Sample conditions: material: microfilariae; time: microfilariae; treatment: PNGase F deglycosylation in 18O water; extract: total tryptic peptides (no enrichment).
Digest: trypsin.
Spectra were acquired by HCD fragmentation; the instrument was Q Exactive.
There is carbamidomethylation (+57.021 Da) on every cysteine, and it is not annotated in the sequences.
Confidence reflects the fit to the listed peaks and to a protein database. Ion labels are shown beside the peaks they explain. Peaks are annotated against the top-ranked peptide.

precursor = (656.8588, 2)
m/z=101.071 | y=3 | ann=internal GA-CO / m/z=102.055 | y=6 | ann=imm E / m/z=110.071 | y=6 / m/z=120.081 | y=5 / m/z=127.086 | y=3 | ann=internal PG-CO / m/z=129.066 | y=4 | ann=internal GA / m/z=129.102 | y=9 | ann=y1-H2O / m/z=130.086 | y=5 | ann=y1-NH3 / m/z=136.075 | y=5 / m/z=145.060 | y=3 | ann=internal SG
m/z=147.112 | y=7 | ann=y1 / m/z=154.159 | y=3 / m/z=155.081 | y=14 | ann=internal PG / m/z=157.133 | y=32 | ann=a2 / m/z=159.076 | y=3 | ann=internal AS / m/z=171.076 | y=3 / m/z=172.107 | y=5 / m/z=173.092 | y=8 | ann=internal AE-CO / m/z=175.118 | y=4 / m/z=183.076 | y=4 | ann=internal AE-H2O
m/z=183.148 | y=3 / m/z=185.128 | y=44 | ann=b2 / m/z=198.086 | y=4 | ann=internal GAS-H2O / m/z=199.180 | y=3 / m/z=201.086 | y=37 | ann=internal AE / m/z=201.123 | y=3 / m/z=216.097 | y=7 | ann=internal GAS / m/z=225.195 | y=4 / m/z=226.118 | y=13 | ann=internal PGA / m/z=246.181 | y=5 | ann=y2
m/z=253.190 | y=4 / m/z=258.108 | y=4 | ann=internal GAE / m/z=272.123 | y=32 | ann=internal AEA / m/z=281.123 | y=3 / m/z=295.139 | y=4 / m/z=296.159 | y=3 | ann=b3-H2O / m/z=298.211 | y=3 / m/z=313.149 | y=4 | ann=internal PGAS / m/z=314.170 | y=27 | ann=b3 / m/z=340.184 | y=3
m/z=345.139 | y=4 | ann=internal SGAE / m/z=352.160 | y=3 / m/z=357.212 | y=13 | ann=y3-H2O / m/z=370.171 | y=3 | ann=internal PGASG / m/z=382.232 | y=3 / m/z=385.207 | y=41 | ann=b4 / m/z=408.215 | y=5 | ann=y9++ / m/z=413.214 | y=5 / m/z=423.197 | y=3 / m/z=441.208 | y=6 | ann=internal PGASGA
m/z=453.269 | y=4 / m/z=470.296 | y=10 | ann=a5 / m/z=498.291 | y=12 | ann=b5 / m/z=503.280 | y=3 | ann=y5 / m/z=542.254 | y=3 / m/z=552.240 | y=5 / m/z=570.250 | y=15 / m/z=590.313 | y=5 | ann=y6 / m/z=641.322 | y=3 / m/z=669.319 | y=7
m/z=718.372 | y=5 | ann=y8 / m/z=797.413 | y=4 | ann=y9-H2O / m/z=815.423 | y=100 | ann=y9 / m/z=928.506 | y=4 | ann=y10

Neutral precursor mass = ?
The calculation (m/z − 1.00728) × 2 returns 1311.703 Da.

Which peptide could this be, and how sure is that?
1. IAEAIPGASGAEVK | 0.99

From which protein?
26S proteasome regulatory subunit 8 (bma-rpt-6, A0A0J9XQZ3), residues 350 to 363; number of other genes with the same peptide: 1.

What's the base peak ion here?
That's y9 at m/z 815.423, in other words the last 9 residues (PGASGAEVK), charge 1+.

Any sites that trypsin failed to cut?
No, none.